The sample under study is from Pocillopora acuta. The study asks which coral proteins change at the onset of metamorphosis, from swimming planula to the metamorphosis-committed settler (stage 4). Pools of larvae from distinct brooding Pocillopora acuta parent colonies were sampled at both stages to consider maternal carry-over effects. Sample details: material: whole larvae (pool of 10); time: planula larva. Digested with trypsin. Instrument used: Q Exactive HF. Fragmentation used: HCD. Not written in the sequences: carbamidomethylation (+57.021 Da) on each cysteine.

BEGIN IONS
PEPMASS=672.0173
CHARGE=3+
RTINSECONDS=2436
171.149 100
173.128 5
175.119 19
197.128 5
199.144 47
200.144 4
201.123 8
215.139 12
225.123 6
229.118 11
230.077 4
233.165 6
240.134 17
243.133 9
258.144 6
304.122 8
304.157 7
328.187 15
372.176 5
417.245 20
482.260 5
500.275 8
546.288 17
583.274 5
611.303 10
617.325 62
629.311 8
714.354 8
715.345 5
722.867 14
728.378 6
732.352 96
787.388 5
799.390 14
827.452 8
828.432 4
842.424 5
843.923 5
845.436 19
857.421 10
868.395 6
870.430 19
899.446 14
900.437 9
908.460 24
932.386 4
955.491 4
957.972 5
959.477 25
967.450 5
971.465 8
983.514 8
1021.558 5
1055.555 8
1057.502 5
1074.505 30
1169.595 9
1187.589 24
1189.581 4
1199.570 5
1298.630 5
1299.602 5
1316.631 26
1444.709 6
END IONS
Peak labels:
175.119 → y1 +R
417.245 → y3 +LE
546.288 → y4 +E
617.325 → y5 +A
732.352 → y6 +D
845.436 → y7 +L
959.477 → y8 +N
1074.505 → y9 +D
1187.589 → y10 +I
1316.631 → y11 +E
722.867 → y12^2 +K
787.388 → y13^2 +E
843.923 → y14^2 +L
908.460 → y15^2 +E
199.144 → b2 +VV
328.187 → b3 +E
827.452 → b7
1055.555 → b9 +ID
1169.595 → b10 +N
1298.630 → y11-H2O
1299.602 → y11-NH3
899.446 → y15-H2O^2
171.149 → a2
201.123 → internal VE-CO
215.139 → internal EL-CO
225.123 → internal EL-H2O
229.118 → internal VE
230.077 → internal DN
240.134 → internal EK-H2O
243.133 → internal EL
258.144 → internal EK
372.176 → internal ELE
500.275 → internal ELEK
Matches: {"VVELEKEIDNLDAELER": "99%"}
PTMs: none
Chemical formula: C86H144N22O33
Mass error: +1.7 ppm
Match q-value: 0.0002
Protein match: Tropomyosin (pdam_00000811, A0A3M6TVE0)
Location: 204-220
Observed mass: 2013.030 Da
Order taken from the database: L15-E16